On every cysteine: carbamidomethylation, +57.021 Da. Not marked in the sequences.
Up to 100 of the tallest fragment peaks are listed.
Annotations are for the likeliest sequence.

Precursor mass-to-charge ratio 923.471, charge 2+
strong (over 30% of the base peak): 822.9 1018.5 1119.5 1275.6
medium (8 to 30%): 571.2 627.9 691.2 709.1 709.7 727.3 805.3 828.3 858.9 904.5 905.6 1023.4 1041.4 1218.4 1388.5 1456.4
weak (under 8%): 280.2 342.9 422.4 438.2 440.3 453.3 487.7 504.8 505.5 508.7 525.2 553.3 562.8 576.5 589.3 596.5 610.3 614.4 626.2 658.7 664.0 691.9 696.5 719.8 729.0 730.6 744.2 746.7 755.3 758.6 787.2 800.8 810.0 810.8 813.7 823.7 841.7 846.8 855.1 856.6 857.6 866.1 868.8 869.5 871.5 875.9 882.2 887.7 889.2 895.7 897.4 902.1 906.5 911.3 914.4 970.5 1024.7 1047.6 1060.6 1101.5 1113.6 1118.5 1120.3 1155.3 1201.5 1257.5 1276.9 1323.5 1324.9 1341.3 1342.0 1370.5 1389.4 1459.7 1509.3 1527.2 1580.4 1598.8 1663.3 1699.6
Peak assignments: 691.2 (y(6)); 805.3 (y(7)); 904.5 (y(8)); 1018.5 (y(9)); 1119.5 (y(10)); 1218.4 (y(11)); 1275.6 (y(12)); 1388.5 (y(13)); 1459.7 (y(14)); 571.2 (b(6)); 727.3 (b(8)); 828.3 (b(9)); 1041.4 (b(11)); 1456.4 (b(14)); 1598.8 (b(16)); 1699.6 (b(17)); 787.2 (y(7)-H2O); 1101.5 (y(10)-H2O); 1201.5 (y(11)-NH3); 1257.5 (y(12)-H2O); 553.3 (b(6)-H2O); 610.3 (b(7)-H2O); 709.1 (b(8)-H2O); 1023.4 (b(11)-H2O); 1323.5 (b(13)-H2O); 1120.3 (y(10)+i); 1389.4 (y(13)+i)
Suggested sequence: DLGTALGVTNVNWDAATK
Confidence: 99%
Formula: C80H128N22O28; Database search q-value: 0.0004; Protein: Copper amine oxidase-like N-terminal domain-containing protein (CLNEO_01590, A0A136WHZ4); Species: Anaerotignum neopropionicum; Stretches of unproven order: D1-T4, W13-D14

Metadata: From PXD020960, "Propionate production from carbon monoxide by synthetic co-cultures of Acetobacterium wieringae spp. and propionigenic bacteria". Species in the dataset: Acetobacterium wieringae and Anaerotignum neopropionicum DSM 3847. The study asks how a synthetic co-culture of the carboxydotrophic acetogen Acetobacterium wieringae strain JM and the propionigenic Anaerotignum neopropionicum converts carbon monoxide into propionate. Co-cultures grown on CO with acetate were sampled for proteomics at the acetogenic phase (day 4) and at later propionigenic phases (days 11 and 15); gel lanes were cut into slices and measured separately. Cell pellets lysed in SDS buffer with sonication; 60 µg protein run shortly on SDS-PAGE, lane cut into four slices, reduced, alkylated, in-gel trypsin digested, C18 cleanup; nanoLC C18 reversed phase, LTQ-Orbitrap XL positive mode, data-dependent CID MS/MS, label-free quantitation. Recorded for this sample: strain: Acetobacterium wieringae strain JM + Anaerotignum neopropionicum DSM 3847; material: cell pellet; treatment: carbon monoxide with 20 mM acetate; medium: basal medium with 1 mM formate, 0.1 g/L yeast extract, 20 mM acetate, CO/N2/CO2 (50:30:20) headspace; time: day 15; extract: SDS lysate, in-gel trypsin digest; fraction: gel slice 2. The digestion used trypsin. Which fragmentation method? CID. MS2 resolution: low (0.5 m/z tolerance).